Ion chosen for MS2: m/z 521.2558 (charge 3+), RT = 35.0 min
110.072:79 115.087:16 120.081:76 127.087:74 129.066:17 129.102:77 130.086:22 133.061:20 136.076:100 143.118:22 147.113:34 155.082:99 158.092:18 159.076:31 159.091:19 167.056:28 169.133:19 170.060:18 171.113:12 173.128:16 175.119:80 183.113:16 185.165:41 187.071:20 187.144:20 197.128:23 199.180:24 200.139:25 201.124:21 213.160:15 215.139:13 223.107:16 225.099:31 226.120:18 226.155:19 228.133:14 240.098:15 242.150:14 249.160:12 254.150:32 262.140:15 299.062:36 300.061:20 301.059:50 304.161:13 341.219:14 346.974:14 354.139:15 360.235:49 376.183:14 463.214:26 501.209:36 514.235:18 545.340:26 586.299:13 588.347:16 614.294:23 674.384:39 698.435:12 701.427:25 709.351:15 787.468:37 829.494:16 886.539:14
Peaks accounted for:
ion	m/z
imm. H	110.072
imm. F	120.081
y1-H2O	129.102
y1-NH3	130.086
y1	147.113
y4-H2O^2	223.107
b2	225.099
y2	262.140
b3	354.139
y3	376.183
y4	463.214
b4	501.209
a5	586.299
b5	614.294
What it could be:
1) HSEFILDSGLSNDK - confident, 99%
PTMs: none
Theoretical neutral mass: 1560.7420 Da
Error: +2.3 ppm
Intensity explained: 26%
Backbone bonds with an ion: 8 of 13
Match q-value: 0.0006

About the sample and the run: The proteins had been digested by trypsin. The fragments were produced by HCD.